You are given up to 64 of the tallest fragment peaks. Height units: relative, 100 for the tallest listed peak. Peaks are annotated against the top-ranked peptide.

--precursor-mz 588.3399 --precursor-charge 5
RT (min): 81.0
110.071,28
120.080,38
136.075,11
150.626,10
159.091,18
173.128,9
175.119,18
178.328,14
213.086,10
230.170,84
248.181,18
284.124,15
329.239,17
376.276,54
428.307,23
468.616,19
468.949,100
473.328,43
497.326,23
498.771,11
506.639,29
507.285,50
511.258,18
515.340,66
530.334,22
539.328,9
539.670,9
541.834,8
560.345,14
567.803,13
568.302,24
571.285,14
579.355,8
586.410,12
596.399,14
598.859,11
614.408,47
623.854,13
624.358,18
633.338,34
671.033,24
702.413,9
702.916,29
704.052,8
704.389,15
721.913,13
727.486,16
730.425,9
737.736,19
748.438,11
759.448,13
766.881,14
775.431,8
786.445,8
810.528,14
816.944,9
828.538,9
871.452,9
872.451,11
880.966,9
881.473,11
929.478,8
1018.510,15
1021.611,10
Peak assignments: 376.276 is y1, 541.834 is y5^2+, 598.859 is y6^2+, 748.438 is y8^2+, 816.944 is y9^2+, 880.966 is y10^2+, 633.338 is y11^3+, 671.033 is y12^3+, 704.052 is y13^3+, 737.736 is y14^3+, 775.431 is y15^3+, 329.239 is b1, 428.307 is b2, 515.340 is b3, 614.408 is b4, 727.486 is b5, 828.538 is b6, 721.913 is b11^2+, 872.451 is y10-17^2+, 497.326 is b3-18, 596.399 is b4-18, 810.528 is b6-18, 586.410 is a4, 110.071 is imm(H), 136.075 is imm(Y), 159.091 is imm(W), 230.170 is whole tag, 704.389 is y13^3+ isotope, 881.473 is y10^2+ isotope
Putative peptide: (+229.16)-VVSVLTVLHQDWLNGK(+229.16)EYK(+229.16) with a sodium ion in place of a proton (+21.982 Da) (unlocalised) 90%
Measured neutral mass: 2936.663 Da

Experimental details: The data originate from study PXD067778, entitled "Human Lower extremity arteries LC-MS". Species of origin: Homo sapiens. Sample conditions: material: lower extremity artery. Cleaved with trypsin. How were the spectra acquired? On TripleTOF 5600, using HCD.